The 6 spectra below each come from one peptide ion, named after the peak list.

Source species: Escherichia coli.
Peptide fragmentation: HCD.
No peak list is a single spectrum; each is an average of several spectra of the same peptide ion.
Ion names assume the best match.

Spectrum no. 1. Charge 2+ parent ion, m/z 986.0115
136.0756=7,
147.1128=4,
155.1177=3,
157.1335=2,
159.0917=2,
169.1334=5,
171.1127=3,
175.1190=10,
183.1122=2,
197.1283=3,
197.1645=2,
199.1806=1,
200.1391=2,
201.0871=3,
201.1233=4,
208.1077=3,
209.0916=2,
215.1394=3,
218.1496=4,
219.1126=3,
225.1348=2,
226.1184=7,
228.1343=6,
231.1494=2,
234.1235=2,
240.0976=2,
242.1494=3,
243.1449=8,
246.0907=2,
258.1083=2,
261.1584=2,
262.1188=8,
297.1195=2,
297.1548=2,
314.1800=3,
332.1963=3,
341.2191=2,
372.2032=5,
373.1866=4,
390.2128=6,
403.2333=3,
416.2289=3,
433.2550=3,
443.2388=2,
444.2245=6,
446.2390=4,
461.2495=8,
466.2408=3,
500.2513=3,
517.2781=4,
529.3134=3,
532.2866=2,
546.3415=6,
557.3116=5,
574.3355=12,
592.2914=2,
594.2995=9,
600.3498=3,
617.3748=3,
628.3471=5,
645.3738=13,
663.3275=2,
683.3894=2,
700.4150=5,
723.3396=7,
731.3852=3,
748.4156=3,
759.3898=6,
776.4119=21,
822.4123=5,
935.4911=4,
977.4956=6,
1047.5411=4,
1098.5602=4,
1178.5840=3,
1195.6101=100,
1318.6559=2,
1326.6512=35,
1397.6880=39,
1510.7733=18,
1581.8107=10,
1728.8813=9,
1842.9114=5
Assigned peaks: 175.1190 -> y1; 466.2408 -> y4; 594.2995 -> y5; 723.3396 -> y6; 822.4123 -> y7; 935.4911 -> y8; 1098.5602 -> y9; 1195.6101 -> y10; 1326.6512 -> y11; 1397.6880 -> y12; 1510.7733 -> y13; 1581.8107 -> y14; 1728.8813 -> y15; 1842.9114 -> y16; 243.1449 -> b2; 390.2128 -> b3; 461.2495 -> b4; 574.3355 -> b5; 645.3738 -> b6; 776.4119 -> b7; 1178.5840 -> y10-NH3; 225.1348 -> b2-H2O; 226.1184 -> b2-NH3; 372.2032 -> b3-H2O; 373.1866 -> b3-NH3; 443.2388 -> b4-H2O; 444.2245 -> b4-NH3; 557.3116 -> b5-NH3; 628.3471 -> b6-NH3; 759.3898 -> b7-NH3; 433.2550 -> a4; 546.3415 -> a5; 617.3748 -> a6; 748.4156 -> a7; 977.4956 -> prec-NH3++; 219.1126 -> int FA; 234.1235 -> int NF-CO; 240.0976 -> int EQ-H2O; 258.1083 -> int EQ; 262.1188 -> int NF; 332.1963 -> int FAL; 403.2333 -> int FALA; 446.2390 -> int NFAL; 136.0756 -> imm(Y)
Candidates, best first:
1) KNFALAMPYLVEQGFSR	0.99
Theoretical neutral mass: 1970.0084 Da
Protein match: Glycerol-3-phosphate transporter (glpT, P08194)

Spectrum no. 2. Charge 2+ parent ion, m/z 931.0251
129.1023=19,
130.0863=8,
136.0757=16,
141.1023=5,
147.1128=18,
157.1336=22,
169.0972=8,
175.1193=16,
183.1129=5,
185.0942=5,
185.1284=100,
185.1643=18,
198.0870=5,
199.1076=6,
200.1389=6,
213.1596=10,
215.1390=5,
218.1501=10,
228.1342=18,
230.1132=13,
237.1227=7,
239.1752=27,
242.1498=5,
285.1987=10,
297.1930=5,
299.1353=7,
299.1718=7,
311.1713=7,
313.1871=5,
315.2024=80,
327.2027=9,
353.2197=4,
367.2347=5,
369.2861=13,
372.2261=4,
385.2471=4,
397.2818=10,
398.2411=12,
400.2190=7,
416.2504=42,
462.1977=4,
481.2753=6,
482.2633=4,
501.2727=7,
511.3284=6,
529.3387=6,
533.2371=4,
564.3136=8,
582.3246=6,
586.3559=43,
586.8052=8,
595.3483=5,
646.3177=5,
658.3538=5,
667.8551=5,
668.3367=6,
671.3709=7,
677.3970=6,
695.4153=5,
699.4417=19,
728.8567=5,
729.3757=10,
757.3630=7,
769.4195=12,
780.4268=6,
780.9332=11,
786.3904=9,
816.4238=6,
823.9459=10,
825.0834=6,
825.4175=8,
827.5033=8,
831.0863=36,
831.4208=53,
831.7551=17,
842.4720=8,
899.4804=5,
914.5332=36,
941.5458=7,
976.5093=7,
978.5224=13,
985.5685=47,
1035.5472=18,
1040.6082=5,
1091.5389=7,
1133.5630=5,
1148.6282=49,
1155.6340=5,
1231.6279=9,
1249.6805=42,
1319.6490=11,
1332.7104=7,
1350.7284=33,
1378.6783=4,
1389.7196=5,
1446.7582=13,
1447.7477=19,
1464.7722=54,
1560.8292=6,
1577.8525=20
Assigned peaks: 147.1128 -> y1; 218.1501 -> y2; 315.2024 -> y3; 416.2504 -> y4; 529.3387 -> y5; 586.3559 -> y6; 699.4417 -> y7; 827.5033 -> y8; 914.5332 -> y9; 985.5685 -> y10; 1148.6282 -> y11; 1249.6805 -> y12; 1350.7284 -> y13; 1464.7722 -> y14; 1577.8525 -> y15; 185.1284 -> b2; 397.2818 -> b4; 511.3284 -> b5; 1332.7104 -> b13; 129.1023 -> y1-H2O; 130.0863 -> y1-NH3; 200.1389 -> y2-H2O; 297.1930 -> y3-H2O; 398.2411 -> y4-H2O; 1446.7582 -> y14-H2O; 1447.7477 -> y14-NH3; 1560.8292 -> y15-NH3; 780.4268 -> y15-H2O++; 595.3483 -> b6-NH3; 695.4153 -> b7-H2O; 157.1336 -> a2; 369.2861 -> a4; 141.1023 -> int PA-CO; 169.0972 -> int PA; 185.1643 -> int VI-CO; 199.1076 -> int TP; 213.1596 -> int VI; 215.1390 -> int LT; 228.1342 -> int IN; 242.1498 -> int QI; 299.1718 -> int QIG; 327.2027 -> int VIN; 385.2471 -> int IGLT; 400.2190 -> int ASQI; 136.0757 -> imm(Y)
Candidates, best first:
1) LAVINTTYASQIGLTPAK	0.99
Theoretical neutral mass: 1860.0357 Da
Protein match: D-methionine-binding lipoprotein MetQ (metQ, P28635)

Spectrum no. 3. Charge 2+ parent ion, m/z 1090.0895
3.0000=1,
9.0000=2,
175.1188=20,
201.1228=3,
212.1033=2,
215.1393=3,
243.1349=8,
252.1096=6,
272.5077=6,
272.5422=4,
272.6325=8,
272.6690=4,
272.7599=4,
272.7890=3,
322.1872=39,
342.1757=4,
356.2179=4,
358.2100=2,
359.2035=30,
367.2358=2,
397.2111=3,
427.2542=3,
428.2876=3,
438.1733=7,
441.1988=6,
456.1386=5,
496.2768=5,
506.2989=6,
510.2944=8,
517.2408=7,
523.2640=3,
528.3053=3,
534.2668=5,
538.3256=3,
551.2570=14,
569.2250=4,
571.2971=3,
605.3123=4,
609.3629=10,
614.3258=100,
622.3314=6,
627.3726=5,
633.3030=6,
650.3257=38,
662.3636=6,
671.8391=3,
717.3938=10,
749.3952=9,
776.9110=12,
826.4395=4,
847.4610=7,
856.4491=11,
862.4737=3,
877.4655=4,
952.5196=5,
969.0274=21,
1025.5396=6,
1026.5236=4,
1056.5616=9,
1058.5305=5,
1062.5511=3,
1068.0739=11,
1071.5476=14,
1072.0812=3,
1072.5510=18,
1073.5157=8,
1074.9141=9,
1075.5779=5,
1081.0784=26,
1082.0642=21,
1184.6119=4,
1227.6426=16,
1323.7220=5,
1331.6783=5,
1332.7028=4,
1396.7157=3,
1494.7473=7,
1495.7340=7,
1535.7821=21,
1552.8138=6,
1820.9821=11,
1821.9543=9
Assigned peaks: 175.1188 -> y1; 359.2035 -> y3; 856.4491 -> y8; 1227.6426 -> y12; 614.3258 -> y12++; 671.8391 -> y13++; 1552.8138 -> y15; 776.9110 -> y15++; 826.4395 -> y16++; 969.0274 -> y19++; 243.1349 -> b2; 356.2179 -> b3; 427.2542 -> b4; 528.3053 -> b5; 627.3726 -> b6; 952.5196 -> b9; 1323.7220 -> b13; 662.3636 -> b13++; 1820.9821 -> b18; 342.1757 -> y3-NH3; 605.3123 -> y12-H2O++; 1535.7821 -> y15-NH3; 510.2944 -> b5-H2O; 609.3629 -> b6-H2O; 215.1393 -> a2; 1081.0784 -> prec-H2O++; 201.1228 -> int TV; 397.2111 -> int LGEP
Candidates, best first:
1) LEIATVPLDSGARPTLGEPSR	0.99
Theoretical neutral mass: 2178.1644 Da
Protein match: Uncharacterized lipoprotein YeaY (yeaY, P0AA91)

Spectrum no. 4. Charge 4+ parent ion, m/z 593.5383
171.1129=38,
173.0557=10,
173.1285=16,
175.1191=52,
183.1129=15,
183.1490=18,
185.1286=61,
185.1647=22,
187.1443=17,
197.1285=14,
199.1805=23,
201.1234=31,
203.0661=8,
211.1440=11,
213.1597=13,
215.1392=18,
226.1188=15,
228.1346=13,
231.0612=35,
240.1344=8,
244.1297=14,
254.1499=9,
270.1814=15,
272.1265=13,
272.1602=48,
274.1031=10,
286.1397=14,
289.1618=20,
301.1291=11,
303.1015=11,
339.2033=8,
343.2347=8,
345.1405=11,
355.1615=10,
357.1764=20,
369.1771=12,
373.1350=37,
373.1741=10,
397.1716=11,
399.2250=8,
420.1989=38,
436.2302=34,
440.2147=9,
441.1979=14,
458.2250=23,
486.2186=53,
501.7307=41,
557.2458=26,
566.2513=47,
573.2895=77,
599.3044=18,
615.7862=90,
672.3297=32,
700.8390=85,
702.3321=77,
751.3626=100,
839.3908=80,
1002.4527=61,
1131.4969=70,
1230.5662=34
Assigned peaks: 175.1191 -> y1; 289.1618 -> y2; 436.2302 -> y3; 573.2895 -> y4; 702.3321 -> y5; 839.3908 -> y6; 420.1989 -> y6++; 1002.4527 -> y7; 501.7307 -> y7++; 1131.4969 -> y8; 566.2513 -> y8++; 1230.5662 -> y9; 615.7862 -> y9++; 672.3297 -> y10++; 700.8390 -> y11++; 751.3626 -> y12++; 185.1286 -> b2; 486.2186 -> b5; 599.3044 -> b6; 557.2458 -> y8-H2O++; 397.1716 -> b4-H2O; 272.1602 -> a3; 458.2250 -> a5; 171.1129 -> int GL; 173.0557 -> int N(deam)G; 173.1285 -> int VT-CO; 183.1129 -> int VT-H2O; 185.1647 -> int LV-CO; 201.1234 -> int VT; 203.0661 -> int DD-CO; 213.1597 -> int LV; 231.0612 -> int DD; 270.1814 -> int GLV; 272.1265 -> int N(deam)GV; 286.1397 -> int LN(deam)G; 301.1291 -> int YH; 357.1764 -> int ALN(deam)G; 373.1350 -> int ADDA; 373.1741 -> int N(deam)GVT; 399.2250 -> int GLVE
Candidates, best first:
1) LADDALN(deam)GVTGLVEYHEHFNR	0.99
Theoretical neutral mass: 2370.1240 Da
Protein match: Uncharacterized N-acetyltransferase YhbS (yhbS, P63417)

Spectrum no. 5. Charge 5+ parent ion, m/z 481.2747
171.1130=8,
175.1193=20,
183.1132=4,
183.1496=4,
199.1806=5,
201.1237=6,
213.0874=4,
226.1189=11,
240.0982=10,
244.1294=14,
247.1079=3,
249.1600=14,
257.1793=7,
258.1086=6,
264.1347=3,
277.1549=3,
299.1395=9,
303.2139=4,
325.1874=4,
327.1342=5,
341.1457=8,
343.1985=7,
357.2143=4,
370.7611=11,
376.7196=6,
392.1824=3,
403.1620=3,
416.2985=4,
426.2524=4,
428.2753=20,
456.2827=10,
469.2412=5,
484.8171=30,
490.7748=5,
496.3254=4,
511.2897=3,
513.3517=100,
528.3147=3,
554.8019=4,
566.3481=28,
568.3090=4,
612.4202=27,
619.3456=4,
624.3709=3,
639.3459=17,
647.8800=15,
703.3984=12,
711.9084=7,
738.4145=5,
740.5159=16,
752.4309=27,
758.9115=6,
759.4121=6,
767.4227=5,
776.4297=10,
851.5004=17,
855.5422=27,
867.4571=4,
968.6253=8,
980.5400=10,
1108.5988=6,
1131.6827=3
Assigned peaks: 175.1193 -> y1; 303.2139 -> y2; 416.2985 -> y3; 513.3517 -> y4; 257.1793 -> y4++; 612.4202 -> y5; 740.5159 -> y6; 370.7611 -> y6++; 855.5422 -> y7; 428.2753 -> y7++; 968.6253 -> y8; 484.8171 -> y8++; 1131.6827 -> y9; 566.3481 -> y9++; 647.8800 -> y10++; 711.9084 -> y11++; 776.4297 -> y12++; 171.1130 -> b2; 624.3709 -> b6; 752.4309 -> b7; 376.7196 -> b7++; 851.5004 -> b8; 426.2524 -> b8++; 980.5400 -> b9; 490.7748 -> b9++; 1108.5988 -> b10; 554.8019 -> b10++; 496.3254 -> y4-NH3; 703.3984 -> y11-NH3++; 767.4227 -> y12-H2O++; 213.0874 -> int PD; 240.0982 -> int EQ-H2O; 244.1294 -> int DK; 249.1600 -> int YI-CO; 258.1086 -> int EQ; 277.1549 -> int YI; 299.1395 -> int YY-CO; 327.1342 -> int YY; 341.1457 -> int PDQ; 343.1985 -> int DKV; 357.2143 -> int IDK; 392.1824 -> int YID; 456.2827 -> int IDKV; 469.2412 -> int KPDQ
Candidates, best first:
1) LGIKPDQVEQYYIDKVPLKR	0.99
Theoretical neutral mass: 2401.3369 Da
Protein match: Sorbitol-6-phosphate 2-dehydrogenase (srlD, P05707)

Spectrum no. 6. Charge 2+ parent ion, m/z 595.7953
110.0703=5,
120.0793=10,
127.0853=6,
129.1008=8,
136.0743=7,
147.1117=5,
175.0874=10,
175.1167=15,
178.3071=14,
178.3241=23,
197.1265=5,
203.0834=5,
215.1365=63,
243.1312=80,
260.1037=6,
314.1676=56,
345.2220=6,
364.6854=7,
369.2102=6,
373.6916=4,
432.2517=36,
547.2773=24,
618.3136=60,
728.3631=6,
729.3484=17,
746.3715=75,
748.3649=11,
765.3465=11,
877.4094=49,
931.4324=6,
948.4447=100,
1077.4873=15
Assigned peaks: 175.1167 -> y1; 345.2220 -> y3; 432.2517 -> y4; 547.2773 -> y5; 618.3136 -> y6; 746.3715 -> y7; 373.6916 -> y7++; 877.4094 -> y8; 948.4447 -> y9; 1077.4873 -> y10; 243.1312 -> b2; 314.1676 -> b3; 728.3631 -> y7-H2O; 729.3484 -> y7-NH3; 364.6854 -> y7-H2O++; 215.1365 -> a2; 175.0874 -> int AM-CO; 203.0834 -> int AM; 260.1037 -> int MQ
Candidates, best first:
1) LEAMQADSGIR	0.99
Theoretical neutral mass: 1189.5761 Da
Protein match: Glycerol kinase (glpK, P0A6F3)